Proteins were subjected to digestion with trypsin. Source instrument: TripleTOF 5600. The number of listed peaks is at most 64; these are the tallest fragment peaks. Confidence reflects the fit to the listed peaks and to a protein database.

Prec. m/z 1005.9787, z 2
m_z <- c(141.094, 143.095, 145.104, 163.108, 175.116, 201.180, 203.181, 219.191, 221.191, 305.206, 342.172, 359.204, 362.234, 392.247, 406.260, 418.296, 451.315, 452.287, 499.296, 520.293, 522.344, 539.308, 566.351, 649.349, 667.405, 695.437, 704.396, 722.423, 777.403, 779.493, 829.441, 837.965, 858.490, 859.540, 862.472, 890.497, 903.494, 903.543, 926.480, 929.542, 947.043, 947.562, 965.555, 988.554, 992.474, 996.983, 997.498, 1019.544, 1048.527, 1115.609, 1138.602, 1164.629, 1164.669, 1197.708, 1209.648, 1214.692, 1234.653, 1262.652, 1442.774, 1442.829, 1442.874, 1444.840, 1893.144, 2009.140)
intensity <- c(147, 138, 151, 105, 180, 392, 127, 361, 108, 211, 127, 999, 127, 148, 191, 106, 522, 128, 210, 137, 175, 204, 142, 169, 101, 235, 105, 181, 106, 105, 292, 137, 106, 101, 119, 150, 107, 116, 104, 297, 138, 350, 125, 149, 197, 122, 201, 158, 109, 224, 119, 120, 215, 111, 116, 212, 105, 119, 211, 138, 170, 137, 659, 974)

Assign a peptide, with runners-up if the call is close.
(+304.21)-TNEQIEGWAGFDPSR
Match confidence: 0.99
Other possibilities: none found

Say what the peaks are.
y(1) = 175.116, y(3)-NH3 = 342.172, y(3) = 359.204, b(1) = 406.260, b(2) = 520.293, b(3) = 649.349, b(4) = 777.403, b(5) = 890.497, y(9) = 992.474, precursor-H2O^2 = 996.983, precursor-NH3^2 = 997.498, b(6) = 1019.544, b(8) = 1262.652

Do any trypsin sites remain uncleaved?
None.

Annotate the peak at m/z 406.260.
The identity of the m/z 406.260 peak is b(1): the first residue (T), charge 1+.

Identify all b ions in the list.
b1, b2, b3, b4, b5, b6 and b8.

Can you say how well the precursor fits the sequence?
The mass error is -16.0 ppm, as the calculated m/z is 1005.9948.